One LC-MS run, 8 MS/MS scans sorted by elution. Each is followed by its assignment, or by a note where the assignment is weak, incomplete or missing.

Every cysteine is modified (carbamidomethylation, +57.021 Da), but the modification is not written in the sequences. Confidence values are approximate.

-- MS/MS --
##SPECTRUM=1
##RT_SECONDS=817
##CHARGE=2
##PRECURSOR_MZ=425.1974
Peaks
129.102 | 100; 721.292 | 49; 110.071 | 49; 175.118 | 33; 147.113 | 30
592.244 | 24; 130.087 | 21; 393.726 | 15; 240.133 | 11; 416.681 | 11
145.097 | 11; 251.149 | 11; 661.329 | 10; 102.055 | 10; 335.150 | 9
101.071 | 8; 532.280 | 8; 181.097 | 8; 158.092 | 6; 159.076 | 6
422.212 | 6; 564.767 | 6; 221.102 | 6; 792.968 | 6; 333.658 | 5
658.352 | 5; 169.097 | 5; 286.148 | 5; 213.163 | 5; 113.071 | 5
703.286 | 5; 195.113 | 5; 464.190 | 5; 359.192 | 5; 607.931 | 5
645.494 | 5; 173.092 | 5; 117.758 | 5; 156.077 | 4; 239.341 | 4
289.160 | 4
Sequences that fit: unidentified

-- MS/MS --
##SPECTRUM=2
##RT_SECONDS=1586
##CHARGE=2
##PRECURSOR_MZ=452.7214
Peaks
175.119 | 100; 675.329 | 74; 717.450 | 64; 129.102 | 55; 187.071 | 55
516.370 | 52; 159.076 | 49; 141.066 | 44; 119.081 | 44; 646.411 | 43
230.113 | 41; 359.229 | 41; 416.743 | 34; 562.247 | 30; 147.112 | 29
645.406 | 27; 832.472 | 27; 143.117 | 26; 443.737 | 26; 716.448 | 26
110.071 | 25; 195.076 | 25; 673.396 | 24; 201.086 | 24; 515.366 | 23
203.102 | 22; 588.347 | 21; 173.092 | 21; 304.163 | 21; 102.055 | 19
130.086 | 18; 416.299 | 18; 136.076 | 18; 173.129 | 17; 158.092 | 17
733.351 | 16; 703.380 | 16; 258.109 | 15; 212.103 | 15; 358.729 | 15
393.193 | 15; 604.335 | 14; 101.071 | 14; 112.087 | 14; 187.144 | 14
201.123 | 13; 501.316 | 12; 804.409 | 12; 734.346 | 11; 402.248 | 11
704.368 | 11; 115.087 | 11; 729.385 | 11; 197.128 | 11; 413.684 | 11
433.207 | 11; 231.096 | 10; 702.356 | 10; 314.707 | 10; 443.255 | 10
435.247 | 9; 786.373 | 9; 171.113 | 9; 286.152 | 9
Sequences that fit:
#1 TQLEEER: 90%
Fragment annotation: immonium Q = 101.07, immonium E = 102.06, immonium R-NH3 = 112.09, y1-NH3 = 158.09, y1 = 175.12, b2-H2O = 212.10, b2 = 230.11, y2-H2O = 286.15, y2 = 304.16, y6-H2O++ = 393.19, y3 = 433.21, y4 = 562.25, y5 = 675.33

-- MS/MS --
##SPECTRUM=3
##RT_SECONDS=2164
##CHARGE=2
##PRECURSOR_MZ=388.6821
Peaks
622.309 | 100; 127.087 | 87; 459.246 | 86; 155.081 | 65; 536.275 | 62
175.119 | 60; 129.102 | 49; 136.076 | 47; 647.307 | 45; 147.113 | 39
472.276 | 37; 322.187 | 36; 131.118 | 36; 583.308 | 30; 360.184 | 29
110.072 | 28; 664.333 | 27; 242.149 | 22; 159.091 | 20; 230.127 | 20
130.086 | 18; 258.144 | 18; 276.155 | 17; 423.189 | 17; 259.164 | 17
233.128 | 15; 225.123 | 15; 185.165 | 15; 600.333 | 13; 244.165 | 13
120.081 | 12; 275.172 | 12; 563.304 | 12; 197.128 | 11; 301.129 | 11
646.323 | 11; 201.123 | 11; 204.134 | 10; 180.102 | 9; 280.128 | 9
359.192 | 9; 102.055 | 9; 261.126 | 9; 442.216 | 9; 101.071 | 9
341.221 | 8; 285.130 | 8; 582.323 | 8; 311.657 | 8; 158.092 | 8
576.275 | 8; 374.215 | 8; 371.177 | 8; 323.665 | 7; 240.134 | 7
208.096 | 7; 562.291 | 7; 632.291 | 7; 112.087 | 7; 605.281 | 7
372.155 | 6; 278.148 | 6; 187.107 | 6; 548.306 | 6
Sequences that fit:
#1 EAWDAGK: 80%
Fragment annotation: a1 = 102.06, y1-H2O = 129.10, y1-NH3 = 130.09, y1 = 147.11, immonium W = 159.09, y2-NH3 = 187.11, y2 = 204.13, y3-NH3 = 258.14, y3 = 275.17, y5-NH3++ = 280.13, y5 = 576.28, y6 = 647.31

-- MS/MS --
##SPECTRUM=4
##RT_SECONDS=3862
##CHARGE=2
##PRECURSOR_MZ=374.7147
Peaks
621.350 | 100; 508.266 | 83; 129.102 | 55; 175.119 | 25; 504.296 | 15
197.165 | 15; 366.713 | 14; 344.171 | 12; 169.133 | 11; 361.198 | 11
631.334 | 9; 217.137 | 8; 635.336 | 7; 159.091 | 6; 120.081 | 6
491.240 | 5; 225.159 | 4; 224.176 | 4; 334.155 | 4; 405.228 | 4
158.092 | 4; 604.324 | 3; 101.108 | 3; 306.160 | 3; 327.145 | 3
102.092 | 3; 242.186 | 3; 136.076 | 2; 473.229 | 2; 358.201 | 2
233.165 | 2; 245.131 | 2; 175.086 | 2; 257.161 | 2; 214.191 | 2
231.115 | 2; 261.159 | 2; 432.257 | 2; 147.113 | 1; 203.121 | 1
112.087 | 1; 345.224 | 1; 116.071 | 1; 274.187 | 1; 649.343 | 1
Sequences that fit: unassigned

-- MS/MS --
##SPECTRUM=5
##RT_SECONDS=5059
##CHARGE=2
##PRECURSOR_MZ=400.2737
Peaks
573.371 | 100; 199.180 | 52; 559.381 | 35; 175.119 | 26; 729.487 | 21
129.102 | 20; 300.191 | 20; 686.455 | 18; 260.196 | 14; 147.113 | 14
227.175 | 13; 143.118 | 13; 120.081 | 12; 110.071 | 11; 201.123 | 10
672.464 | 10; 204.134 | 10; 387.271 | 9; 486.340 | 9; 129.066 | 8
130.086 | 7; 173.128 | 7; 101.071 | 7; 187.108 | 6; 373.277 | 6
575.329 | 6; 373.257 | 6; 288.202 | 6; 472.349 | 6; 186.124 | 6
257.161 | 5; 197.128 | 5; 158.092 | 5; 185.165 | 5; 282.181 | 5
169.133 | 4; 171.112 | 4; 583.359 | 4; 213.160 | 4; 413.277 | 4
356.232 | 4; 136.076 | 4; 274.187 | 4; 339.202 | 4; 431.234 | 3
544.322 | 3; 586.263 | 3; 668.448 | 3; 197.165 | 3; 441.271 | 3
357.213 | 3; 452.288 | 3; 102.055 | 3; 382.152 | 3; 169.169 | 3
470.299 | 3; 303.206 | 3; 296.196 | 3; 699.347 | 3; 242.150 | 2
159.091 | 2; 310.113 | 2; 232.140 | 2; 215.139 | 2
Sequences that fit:
#1 LLSLVVR: 50%
#2 LISLVVR: 50%
Mass alone cannot separate the I and L versions.
Fragment annotation, assuming the first: y1-NH3 = 158.09, int(LS-CO) = 173.13, y1 = 175.12, int(LV-CO) = 185.17, a2 = 199.18, int(LS) = 201.12, int(LV) = 213.16, b2 = 227.18, y2-NH3 = 257.16, y2 = 274.19, int(SLV-H2O) = 282.18, b3-H2O = 296.20, int(SLV) = 300.19, y3-NH3 = 356.23, y3 = 373.26, int(LSLV) = 413.28, y4 = 486.34, y5 = 573.37, y6-H2O = 668.45, y6 = 686.46

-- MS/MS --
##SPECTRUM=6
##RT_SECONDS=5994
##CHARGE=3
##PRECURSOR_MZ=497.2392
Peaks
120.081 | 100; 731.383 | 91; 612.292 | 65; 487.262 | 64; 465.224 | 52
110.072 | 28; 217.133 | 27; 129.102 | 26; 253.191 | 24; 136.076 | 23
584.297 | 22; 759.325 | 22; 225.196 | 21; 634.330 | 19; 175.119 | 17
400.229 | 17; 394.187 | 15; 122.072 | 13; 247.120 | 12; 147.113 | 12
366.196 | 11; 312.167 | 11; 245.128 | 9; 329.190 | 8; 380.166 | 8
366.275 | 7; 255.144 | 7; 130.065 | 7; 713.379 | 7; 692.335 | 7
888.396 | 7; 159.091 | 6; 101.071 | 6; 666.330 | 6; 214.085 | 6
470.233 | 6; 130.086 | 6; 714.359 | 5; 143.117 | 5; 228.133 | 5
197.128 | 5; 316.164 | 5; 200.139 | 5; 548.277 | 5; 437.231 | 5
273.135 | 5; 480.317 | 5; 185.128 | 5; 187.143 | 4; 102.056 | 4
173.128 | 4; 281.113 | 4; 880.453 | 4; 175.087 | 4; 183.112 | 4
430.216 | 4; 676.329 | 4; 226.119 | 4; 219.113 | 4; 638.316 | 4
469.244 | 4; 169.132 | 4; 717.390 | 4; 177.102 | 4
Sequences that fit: unassigned

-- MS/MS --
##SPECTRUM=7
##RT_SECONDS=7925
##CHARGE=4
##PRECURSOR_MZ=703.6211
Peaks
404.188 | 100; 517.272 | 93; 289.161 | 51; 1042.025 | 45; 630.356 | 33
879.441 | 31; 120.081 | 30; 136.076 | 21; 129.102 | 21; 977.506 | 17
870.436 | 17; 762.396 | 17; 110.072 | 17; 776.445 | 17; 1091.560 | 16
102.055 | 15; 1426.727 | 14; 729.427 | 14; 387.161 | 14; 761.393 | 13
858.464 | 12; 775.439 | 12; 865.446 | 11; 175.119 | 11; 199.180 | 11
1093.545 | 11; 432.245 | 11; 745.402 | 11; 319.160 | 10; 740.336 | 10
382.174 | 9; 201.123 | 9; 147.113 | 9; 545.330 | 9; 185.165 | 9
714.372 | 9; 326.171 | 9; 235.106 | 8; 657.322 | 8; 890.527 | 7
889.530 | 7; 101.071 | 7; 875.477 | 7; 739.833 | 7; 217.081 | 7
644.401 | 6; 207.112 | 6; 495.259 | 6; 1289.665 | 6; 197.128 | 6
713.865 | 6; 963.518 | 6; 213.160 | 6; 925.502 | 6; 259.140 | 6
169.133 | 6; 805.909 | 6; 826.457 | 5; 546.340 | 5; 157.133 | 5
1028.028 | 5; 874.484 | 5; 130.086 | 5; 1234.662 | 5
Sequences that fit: none found
A peptide near this m/z would explain some peaks: KFVGGSGQISEQIMVLLGDK/3 at m/z 702.71, with y1 = 147.11, y3 = 319.16, y4 = 432.25, y5 = 545.33, y6 = 644.40, b8 = 761.39, y7 = 775.44, b9 = 874.48

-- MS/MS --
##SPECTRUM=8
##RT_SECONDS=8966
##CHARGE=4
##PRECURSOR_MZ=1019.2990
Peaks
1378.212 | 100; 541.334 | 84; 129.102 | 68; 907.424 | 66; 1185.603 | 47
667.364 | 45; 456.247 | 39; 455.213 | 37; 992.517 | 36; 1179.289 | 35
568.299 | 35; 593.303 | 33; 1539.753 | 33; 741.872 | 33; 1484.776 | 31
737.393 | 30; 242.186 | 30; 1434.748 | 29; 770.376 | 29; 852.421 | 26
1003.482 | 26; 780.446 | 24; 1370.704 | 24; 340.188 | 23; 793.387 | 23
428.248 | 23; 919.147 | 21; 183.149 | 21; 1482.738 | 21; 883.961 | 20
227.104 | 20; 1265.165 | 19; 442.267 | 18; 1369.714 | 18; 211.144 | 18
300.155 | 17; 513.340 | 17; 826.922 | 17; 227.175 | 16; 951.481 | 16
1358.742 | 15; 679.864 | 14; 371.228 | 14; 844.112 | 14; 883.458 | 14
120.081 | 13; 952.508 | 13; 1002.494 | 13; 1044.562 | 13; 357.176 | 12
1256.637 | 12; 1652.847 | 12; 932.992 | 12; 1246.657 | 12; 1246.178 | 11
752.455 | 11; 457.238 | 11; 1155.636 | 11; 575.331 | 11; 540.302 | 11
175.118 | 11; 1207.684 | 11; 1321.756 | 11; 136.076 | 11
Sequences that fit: not identified

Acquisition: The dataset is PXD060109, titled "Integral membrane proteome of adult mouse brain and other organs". The sample comes from Mus musculus. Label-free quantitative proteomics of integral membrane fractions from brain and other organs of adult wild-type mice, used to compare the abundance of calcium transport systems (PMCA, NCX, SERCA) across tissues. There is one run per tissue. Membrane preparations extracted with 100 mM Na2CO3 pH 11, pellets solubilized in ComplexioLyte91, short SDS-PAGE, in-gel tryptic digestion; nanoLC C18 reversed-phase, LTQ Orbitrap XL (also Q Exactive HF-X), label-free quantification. Sample details: genotype: wild type; material: lung; extract: integral membrane fraction (carbonate-extracted); time: adult. For digestion, trypsin was used.